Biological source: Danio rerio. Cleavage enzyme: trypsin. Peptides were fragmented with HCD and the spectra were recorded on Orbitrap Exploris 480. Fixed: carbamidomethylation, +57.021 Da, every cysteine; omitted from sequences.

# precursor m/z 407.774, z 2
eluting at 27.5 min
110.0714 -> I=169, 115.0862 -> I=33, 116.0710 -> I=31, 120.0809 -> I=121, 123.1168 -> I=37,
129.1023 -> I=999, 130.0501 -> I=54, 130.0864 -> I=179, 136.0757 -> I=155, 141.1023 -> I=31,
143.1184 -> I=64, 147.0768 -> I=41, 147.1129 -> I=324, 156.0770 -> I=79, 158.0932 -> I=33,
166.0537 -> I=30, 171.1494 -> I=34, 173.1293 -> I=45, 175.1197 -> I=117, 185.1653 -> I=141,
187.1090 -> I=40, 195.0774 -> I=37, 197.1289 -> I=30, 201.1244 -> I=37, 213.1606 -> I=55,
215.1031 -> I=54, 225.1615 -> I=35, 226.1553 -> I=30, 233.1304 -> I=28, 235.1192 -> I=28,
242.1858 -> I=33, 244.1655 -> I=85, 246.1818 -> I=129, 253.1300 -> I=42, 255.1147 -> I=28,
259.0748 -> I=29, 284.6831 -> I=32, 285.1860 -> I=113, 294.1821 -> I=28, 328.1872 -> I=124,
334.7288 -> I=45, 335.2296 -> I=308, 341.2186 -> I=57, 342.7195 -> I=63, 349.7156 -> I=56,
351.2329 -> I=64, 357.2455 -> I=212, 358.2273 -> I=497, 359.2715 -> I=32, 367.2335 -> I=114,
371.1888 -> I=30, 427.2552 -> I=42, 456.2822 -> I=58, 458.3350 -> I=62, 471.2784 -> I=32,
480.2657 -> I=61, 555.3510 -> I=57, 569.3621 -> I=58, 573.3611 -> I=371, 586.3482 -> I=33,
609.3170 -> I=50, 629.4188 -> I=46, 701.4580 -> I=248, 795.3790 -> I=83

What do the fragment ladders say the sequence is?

For precursor m/z 407.774 and charge 2+: neutral mass 813.533 Da.

The y ladder begins at 19.018 (water plus a proton) and is read from the C-terminus:
y1 147.1129: +128.0951 = K
y2 246.1818: +99.0689 = V
y3 359.2715: +113.0897 = L/I
y4 458.3350: +99.0635 = V
y5 573.3611: +115.0261 = D
y6 701.4580: +128.0969 = K
The last y ion falls 113.08 short of MH+, which corresponds to L/I

b fragments, read from the N-terminus, starting with one proton (1.007):
b2 242.1858: +241.1785 = a gap that could be K + L/I
b4 456.2822: +214.0964 = a gap that could be D + V
b5 569.3621: +113.0799 = L/I
From the final b ion to the full peptide (MH+, water subtracted): 227.17 = a gap that could be K + V

The spectrum matches LKDVIVK, whose calculated mass is 813.532 Da. Caveat: nothing in these steps tells L from I.

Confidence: 99%
Peak labels: 129.10 -> y(1)-18; 130.09 -> y(1)-17; 147.11 -> y(1); 225.16 -> b(2)-17; 242.19 -> b(2); 246.18 -> y(2); 285.19 -> b(5)(2+); 328.19 -> DVI internal; 342.72 -> y(6)-17(2+); 351.23 -> y(6)(2+); 359.27 -> y(3); 427.26 -> DVIV internal; 456.28 -> b(4); 458.34 -> y(4); 555.35 -> y(5)-18; 569.36 -> b(5); 573.36 -> y(5); 701.46 -> y(6)